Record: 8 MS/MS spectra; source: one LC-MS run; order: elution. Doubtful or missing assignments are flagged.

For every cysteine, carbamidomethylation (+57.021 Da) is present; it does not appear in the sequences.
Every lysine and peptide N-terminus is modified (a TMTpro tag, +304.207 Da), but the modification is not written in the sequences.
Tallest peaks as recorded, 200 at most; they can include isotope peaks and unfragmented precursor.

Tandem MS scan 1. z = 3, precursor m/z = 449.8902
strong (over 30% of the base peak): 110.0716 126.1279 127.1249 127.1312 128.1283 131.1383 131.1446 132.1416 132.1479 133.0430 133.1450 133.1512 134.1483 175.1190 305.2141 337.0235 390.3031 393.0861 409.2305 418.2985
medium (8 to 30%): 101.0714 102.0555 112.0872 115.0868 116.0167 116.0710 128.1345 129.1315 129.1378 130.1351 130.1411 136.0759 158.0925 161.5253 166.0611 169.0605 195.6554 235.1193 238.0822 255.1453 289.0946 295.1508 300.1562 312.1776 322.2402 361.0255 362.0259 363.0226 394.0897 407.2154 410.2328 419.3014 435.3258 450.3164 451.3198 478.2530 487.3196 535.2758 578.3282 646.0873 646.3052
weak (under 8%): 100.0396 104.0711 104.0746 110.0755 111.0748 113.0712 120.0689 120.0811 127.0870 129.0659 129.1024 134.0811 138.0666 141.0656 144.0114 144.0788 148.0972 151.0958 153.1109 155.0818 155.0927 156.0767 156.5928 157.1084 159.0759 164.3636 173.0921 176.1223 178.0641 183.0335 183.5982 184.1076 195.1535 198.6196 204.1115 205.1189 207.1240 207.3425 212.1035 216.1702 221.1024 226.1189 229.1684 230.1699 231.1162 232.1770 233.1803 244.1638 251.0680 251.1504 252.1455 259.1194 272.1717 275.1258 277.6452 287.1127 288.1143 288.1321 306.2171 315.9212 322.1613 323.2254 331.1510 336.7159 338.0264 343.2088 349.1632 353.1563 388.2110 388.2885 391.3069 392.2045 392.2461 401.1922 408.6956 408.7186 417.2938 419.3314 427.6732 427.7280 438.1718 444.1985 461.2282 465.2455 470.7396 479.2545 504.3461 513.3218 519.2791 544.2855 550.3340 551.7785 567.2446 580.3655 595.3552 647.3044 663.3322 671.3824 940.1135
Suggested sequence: unassigned

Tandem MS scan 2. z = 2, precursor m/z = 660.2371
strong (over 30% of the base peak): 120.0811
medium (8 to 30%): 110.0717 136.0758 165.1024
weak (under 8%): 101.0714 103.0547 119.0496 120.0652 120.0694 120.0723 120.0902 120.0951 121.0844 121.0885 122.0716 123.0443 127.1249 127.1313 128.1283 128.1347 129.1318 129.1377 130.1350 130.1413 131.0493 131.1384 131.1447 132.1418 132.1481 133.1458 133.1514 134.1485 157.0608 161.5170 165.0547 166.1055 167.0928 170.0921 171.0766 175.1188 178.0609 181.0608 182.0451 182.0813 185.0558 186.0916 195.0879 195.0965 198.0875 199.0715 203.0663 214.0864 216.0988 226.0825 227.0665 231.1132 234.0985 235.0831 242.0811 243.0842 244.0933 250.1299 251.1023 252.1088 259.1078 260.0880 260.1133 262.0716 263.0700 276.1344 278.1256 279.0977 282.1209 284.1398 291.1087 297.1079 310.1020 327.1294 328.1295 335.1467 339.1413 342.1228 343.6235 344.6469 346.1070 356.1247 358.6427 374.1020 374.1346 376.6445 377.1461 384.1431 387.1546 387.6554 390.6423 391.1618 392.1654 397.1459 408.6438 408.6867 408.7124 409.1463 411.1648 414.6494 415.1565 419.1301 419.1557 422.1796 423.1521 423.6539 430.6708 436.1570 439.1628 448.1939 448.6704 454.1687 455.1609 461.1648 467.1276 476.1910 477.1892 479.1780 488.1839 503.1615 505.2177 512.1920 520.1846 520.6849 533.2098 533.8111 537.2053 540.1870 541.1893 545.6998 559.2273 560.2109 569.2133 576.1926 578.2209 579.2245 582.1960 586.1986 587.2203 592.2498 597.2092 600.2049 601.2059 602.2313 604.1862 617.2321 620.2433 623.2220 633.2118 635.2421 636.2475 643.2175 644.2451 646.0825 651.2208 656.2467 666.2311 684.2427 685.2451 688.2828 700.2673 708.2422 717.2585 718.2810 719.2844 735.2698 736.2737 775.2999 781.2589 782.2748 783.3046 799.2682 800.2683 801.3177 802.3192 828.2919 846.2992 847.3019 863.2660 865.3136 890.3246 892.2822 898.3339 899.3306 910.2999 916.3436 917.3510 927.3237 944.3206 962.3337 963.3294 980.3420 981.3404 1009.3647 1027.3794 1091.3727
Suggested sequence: unknown

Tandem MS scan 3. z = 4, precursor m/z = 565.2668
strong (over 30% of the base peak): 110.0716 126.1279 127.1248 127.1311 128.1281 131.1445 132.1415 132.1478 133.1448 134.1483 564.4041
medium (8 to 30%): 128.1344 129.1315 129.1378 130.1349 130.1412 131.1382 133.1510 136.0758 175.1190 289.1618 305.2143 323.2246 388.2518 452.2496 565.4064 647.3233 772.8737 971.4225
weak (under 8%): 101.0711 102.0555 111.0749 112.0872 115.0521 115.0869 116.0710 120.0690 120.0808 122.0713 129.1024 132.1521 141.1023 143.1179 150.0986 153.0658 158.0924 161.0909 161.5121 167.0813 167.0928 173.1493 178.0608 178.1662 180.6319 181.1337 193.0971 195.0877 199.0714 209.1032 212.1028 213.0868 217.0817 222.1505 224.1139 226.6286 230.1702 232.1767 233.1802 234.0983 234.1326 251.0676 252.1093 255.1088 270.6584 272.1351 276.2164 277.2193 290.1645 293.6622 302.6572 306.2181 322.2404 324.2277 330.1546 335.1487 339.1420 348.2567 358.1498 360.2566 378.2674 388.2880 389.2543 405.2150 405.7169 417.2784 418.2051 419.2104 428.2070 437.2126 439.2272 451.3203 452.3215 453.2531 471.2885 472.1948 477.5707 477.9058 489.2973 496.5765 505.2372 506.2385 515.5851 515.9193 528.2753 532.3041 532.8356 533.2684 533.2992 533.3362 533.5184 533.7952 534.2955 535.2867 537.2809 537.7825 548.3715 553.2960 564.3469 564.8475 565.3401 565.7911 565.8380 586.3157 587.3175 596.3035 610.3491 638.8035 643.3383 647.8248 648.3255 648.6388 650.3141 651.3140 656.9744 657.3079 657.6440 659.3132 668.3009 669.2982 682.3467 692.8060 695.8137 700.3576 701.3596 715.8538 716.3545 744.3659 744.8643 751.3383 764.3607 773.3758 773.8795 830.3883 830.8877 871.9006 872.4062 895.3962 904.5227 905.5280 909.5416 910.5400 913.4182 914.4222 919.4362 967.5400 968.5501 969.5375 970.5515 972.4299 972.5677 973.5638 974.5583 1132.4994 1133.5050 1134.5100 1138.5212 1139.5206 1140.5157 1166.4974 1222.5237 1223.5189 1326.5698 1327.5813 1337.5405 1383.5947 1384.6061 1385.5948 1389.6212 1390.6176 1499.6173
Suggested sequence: no reliable match

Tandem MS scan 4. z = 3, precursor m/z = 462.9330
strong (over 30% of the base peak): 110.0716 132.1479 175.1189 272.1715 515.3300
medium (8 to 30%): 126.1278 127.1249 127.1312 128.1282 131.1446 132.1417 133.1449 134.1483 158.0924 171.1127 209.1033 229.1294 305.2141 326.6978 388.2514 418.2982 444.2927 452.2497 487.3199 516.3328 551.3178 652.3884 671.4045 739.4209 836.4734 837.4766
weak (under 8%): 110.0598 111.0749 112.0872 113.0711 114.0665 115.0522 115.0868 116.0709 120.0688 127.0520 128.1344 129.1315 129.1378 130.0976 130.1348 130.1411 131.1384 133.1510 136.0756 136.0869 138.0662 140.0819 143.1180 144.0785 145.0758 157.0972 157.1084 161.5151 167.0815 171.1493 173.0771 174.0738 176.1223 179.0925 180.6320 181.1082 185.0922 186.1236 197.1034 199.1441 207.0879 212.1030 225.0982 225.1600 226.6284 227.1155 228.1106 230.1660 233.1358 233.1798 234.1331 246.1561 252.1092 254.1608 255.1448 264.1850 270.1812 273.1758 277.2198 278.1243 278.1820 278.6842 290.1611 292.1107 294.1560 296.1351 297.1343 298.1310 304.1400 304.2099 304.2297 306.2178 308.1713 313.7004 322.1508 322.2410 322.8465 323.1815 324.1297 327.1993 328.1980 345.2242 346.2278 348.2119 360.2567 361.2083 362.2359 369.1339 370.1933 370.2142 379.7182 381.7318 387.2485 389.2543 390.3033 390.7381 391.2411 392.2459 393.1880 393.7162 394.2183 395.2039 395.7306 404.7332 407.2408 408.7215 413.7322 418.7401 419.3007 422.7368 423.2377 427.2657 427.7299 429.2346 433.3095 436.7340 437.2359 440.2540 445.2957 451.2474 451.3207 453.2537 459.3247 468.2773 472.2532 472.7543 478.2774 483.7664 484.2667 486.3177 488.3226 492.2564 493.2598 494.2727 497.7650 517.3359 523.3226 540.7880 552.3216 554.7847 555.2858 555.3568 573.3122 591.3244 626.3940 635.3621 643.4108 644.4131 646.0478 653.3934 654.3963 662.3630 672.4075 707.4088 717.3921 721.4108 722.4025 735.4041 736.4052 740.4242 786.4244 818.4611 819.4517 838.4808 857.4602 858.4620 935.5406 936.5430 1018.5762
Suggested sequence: unidentified

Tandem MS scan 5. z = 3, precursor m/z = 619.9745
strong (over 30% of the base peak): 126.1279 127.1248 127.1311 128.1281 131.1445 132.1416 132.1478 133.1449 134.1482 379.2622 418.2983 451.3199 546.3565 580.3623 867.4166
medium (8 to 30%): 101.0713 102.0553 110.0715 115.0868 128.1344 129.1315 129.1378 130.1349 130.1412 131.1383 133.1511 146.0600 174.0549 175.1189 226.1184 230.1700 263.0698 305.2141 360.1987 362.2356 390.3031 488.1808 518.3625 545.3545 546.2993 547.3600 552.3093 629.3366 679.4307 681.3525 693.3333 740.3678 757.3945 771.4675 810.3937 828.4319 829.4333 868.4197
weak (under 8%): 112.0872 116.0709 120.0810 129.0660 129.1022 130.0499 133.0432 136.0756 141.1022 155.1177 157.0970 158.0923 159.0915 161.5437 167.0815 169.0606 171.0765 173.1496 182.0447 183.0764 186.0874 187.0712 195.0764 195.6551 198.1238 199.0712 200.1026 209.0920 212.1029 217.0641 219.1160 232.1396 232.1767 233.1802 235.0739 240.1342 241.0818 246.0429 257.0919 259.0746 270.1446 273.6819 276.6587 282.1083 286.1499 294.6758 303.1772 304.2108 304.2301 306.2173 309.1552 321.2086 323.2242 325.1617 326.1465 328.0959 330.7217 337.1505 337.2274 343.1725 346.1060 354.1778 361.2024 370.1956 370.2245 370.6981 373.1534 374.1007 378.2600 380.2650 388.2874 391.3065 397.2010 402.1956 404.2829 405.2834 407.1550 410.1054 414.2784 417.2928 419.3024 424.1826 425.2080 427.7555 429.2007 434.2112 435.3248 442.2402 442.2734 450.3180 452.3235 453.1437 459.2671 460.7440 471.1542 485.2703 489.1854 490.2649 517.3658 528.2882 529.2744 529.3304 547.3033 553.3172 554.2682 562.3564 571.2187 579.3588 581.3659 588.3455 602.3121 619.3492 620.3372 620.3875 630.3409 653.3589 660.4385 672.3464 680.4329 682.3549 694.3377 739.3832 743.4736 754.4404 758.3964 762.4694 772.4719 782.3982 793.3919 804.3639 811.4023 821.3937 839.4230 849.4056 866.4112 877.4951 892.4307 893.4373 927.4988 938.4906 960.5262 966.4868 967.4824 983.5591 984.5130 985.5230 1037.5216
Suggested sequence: unassigned

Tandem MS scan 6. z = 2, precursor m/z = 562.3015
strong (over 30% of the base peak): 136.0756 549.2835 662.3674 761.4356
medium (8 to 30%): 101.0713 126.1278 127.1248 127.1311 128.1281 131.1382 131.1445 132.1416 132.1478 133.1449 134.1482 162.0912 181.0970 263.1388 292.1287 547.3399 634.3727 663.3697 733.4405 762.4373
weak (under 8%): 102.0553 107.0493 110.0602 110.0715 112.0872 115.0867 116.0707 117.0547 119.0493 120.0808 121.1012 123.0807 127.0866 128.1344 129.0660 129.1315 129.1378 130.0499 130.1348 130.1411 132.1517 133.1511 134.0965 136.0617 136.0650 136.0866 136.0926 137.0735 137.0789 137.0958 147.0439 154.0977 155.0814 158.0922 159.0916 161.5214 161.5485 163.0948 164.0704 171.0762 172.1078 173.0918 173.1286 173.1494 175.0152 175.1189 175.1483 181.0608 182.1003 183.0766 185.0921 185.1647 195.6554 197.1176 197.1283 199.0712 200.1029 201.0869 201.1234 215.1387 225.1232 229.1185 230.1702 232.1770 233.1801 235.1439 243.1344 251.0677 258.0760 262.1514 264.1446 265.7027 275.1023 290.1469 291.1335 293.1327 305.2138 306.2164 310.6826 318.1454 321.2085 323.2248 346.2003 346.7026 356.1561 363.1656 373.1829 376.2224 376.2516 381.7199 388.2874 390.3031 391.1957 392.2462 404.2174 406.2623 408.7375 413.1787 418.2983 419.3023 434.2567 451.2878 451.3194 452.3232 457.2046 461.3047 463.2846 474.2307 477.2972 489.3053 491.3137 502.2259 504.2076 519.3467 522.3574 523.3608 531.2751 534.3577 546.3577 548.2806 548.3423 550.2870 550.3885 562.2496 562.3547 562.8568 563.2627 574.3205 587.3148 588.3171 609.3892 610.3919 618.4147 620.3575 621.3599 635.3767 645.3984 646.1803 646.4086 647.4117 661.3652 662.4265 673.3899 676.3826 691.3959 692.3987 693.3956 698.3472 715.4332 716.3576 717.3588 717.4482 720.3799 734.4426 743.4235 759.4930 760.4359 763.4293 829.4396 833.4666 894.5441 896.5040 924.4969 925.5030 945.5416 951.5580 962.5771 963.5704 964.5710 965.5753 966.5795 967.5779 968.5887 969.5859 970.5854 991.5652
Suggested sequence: unknown
Part of the spectrum fits: SVEAAAELSAK, charge 3, m/z 562.00; its peaks: y1 451.3194, b2 491.3137, y2 522.3574, y3 609.3892, b3 620.3575, b4 691.3959, b5 762.4373, b6 833.4666

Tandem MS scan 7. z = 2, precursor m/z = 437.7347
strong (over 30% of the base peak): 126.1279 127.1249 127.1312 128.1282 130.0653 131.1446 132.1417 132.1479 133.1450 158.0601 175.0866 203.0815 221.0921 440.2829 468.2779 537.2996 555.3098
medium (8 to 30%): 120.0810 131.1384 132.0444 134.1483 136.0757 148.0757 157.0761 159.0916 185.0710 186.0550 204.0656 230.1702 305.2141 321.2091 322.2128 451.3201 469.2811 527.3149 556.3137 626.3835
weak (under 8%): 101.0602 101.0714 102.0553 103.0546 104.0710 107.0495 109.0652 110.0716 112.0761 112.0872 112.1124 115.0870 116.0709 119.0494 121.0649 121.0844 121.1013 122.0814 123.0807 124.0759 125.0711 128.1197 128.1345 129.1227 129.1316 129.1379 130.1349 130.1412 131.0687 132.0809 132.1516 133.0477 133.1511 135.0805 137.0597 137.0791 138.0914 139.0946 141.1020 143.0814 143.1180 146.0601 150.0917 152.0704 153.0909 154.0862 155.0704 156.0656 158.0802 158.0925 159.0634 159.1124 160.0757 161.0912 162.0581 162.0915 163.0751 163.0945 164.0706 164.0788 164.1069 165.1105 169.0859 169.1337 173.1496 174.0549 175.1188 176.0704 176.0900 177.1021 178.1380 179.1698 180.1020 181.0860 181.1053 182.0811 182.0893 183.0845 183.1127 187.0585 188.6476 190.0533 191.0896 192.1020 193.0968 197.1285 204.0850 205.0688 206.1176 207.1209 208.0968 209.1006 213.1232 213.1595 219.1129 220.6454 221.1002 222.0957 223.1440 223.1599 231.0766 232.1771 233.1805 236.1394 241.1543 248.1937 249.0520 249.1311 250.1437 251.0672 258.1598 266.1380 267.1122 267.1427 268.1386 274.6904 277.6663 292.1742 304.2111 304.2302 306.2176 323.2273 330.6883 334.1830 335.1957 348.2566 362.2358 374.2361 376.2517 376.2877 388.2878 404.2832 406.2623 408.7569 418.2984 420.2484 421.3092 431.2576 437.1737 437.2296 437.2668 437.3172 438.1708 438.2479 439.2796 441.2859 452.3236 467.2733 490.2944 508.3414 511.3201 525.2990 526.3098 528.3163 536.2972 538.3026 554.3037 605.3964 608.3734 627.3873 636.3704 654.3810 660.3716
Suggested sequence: unknown

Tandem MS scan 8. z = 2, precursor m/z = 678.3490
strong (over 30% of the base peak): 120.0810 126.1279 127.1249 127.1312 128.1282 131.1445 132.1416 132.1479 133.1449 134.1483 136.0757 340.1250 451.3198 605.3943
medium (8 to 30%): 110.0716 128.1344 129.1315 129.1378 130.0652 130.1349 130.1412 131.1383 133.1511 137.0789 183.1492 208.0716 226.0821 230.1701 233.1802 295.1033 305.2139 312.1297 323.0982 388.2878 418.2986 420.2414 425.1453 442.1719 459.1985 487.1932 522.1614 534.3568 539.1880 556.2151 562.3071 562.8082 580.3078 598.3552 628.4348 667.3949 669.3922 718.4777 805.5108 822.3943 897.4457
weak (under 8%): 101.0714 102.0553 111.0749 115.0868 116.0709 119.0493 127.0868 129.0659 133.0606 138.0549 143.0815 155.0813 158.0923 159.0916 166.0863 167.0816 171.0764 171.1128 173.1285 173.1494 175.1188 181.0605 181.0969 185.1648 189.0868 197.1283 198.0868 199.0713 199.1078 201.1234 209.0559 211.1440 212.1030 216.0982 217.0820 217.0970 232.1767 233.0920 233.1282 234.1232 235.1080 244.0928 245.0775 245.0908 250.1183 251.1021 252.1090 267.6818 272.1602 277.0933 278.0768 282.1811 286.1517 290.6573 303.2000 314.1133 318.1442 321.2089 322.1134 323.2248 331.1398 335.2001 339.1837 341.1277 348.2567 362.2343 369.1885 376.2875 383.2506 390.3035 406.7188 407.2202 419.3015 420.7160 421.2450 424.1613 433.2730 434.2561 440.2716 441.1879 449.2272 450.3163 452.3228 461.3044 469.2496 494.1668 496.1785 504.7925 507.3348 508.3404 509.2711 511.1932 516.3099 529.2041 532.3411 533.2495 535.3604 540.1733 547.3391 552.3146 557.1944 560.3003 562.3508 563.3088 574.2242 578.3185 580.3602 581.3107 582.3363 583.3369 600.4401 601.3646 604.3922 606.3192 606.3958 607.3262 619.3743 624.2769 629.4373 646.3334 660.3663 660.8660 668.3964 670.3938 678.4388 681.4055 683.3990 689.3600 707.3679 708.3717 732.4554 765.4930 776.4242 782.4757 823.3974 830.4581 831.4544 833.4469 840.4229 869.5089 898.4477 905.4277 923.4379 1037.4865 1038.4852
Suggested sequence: unassigned

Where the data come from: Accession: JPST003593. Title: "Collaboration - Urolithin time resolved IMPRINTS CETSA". organism=Homo sapiens. Sample conditions: strain: HEK293; material: cells; fraction: 8. Protease: trypsin. Instrument: Q Exactive (fragmentation by HCD).